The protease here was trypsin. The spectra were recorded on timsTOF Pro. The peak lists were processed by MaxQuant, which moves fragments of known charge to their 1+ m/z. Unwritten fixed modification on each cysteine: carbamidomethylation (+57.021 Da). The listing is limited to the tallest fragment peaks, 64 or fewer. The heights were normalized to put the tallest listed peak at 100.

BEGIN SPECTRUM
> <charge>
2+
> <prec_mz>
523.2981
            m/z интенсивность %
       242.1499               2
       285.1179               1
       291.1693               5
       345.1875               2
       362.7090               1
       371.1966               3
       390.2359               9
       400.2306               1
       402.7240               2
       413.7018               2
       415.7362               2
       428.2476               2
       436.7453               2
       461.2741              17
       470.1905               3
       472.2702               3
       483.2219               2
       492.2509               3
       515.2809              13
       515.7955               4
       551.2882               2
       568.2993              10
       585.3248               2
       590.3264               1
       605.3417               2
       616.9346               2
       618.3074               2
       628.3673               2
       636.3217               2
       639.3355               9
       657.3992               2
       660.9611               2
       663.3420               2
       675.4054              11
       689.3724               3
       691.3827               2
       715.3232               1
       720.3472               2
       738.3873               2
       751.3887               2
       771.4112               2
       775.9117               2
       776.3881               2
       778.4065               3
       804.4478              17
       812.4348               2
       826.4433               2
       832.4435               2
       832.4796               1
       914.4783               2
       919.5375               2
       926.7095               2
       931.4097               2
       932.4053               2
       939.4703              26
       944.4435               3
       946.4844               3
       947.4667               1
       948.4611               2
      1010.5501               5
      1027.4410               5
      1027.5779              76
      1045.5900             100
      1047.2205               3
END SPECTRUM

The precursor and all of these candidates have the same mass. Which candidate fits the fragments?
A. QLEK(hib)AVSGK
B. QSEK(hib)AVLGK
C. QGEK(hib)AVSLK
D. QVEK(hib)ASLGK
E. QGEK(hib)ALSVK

Option A. Counting the matched b and y ions gives 9 for A, 0 for B, 0 for C, 0 for D and 0 for E.

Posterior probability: 0.90
Identified fragments: {"242.1499": "b2", "291.1693": "y3", "371.1966": "b3", "390.2359": "y4", "402.7240": "y7++", "461.2741": "y5", "568.2993": "b4-NH3", "585.3248": "b4", "639.3355": "b5-NH3", "657.3992": "y6-H2O", "675.4054": "y6", "804.4478": "y7", "1045.5900": "parent"}